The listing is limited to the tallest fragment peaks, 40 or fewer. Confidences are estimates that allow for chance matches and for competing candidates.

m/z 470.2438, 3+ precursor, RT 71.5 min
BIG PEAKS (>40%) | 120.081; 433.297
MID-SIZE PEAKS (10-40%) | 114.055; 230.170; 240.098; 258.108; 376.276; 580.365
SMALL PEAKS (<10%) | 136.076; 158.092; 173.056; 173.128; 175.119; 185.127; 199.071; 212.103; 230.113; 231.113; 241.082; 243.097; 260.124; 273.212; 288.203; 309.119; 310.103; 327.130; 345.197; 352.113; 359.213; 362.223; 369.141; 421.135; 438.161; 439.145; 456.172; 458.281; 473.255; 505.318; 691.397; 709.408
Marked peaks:
y1 +K[TMT6plex]	376.276
y2 +G	433.297
y3 +F	580.365
y4 +E	709.408
b1 +[Acetyl]-A	114.055
b2 +E	243.097
y4-H2O	691.397
internal EQ-CO	230.113
internal EQ-H2O	240.098
internal EQ	258.108
immonium F	120.081
intact tag	230.170
First choice: [Acetyl]-AEQESLEFGK[TMT6plex]
Probability: 99%
Other candidates: none found
Modifications: acetylation on the N-terminus and a TMT 6/10/11-plex tag on K10; Elemental formula: C59[13C]4H98N13[15N]O22; Precursor error: +0.8 ppm; Share of listed intensity explained: 70%; Cleavages seen: 6 of 9; Source protein: Unconventional myosin-Id (MYO1D, O94832); Location: 2-11; Species: Homo sapiens

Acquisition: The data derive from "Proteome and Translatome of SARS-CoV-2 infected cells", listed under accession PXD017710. Organism(s): Homo sapiens. The protease here was trypsin. Fragmentation: HCD; instrument: Q Exactive HF.